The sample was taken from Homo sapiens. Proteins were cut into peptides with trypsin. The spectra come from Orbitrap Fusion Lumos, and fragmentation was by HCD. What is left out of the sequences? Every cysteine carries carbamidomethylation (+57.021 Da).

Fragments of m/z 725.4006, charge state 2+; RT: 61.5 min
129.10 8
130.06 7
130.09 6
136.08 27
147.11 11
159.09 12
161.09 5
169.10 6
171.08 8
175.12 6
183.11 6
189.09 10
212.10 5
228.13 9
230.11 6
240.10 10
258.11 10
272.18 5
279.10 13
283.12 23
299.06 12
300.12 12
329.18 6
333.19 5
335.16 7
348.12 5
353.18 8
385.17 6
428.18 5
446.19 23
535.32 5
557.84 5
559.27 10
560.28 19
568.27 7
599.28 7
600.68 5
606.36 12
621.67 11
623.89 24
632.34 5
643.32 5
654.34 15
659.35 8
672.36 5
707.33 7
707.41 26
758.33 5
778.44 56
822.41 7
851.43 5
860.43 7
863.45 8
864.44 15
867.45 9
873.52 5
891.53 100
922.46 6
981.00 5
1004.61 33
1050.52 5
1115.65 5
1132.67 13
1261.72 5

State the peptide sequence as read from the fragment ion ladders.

Precursor neutral mass is 1448.787 Da (m/z 725.4006, charge state 2+).

y-ion ladder, read starting at the C-terminus, from H2O plus a proton (19.018):
y1 147.11: +128.09 = K
y(n) 535.32: +388.21 = residues not identified by this step
y(n) 606.36: +71.04 = A
y(n) 707.41: +101.05 = T
y(n) 778.44: +71.03 = A
y(n) 891.53: +113.09 = L/I
y(n) 1004.61: +113.08 = L/I
y(n) 1132.67: +128.06 = Q
y(n) 1261.72: +129.05 = E
Step from the final y ion to the whole peptide (MH+): 188.07 = perhaps G + M, or S + T (order unknown)

Beginning at a proton (1.007), read the b ions from the N-terminus:
b2 189.09: +188.08 = perhaps S + T (order unknown)
b4 446.19: +257.10 = perhaps A + W, or C(+57.02) + P, or E + Q (order unknown)
b5 559.27: +113.08 = L/I
b6 672.36: +113.09 = L/I

That gives <gap 188.08>EQLLATA<gap 388.21>K; these steps do not settle the rest. L stands for leucine or isoleucine, which have the same mass.

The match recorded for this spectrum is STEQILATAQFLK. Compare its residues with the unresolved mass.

- ST: calculated 188.080, observed 188.08
- QFL: calculated 388.211, observed 388.21
Total: 1448.787 Da calculated, 1448.787 Da from the precursor.

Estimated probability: 0.99
Peak identities: y1-H2O (129.10); y1-NH3 (130.09); y1 (147.11); a2 (161.09); b2-H2O (171.08); b2 (189.09); int EQ-CO (230.11); int EQ-H2O (240.10); int EQ (258.11); b3-H2O (300.12); b4-H2O (428.18); b4 (446.19); y4 (535.32); y10-H2O++ (557.84); b5 (559.27); y5 (606.36); b6 (672.36); y6 (707.41); y7 (778.44); y8-H2O (873.52); y8 (891.53); y9 (1004.61); y10-NH3 (1115.65); y10 (1132.67); y11 (1261.72)